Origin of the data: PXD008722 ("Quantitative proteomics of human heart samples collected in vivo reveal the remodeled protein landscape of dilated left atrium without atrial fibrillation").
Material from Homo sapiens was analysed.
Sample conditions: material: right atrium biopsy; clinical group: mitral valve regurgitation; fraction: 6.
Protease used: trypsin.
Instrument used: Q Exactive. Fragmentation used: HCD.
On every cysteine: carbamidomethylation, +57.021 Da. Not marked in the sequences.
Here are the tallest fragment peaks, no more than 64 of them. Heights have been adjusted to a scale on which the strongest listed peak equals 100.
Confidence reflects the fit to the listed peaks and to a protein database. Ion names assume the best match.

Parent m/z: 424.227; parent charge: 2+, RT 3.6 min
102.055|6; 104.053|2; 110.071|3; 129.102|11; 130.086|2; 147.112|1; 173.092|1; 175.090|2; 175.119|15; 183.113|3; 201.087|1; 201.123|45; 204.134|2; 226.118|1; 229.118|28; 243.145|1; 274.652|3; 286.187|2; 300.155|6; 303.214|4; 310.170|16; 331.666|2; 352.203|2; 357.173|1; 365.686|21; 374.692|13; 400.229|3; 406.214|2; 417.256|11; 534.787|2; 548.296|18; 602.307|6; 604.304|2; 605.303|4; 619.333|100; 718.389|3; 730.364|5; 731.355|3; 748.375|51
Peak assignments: y5 (619.333), y6 (748.375), a2 (201.123), b2 (229.118), y6-H2O++ (365.686), y4 (548.296), y5++ (310.170), y1 (175.119), y6++ (374.692), y3 (417.256), imm E (102.055), y5-NH3 (602.307), b3 (300.155), y6-H2O (730.364), y2 (303.214), y6-NH3 (731.355), y3-NH3 (400.229), y4++ (274.652), imm M (104.053), y2-NH3 (286.187), internal EA-CO (173.092), internal NK (243.145), internal EA (201.087)
Peptide: VEAMNKR, 0.99
Molecular formula: C34H62N12O11S; Bonds covered: 6 of 6; Protein match: X-ray repair cross-complementing protein 6 (XRCC6, P12956); Stretches of unproven order: none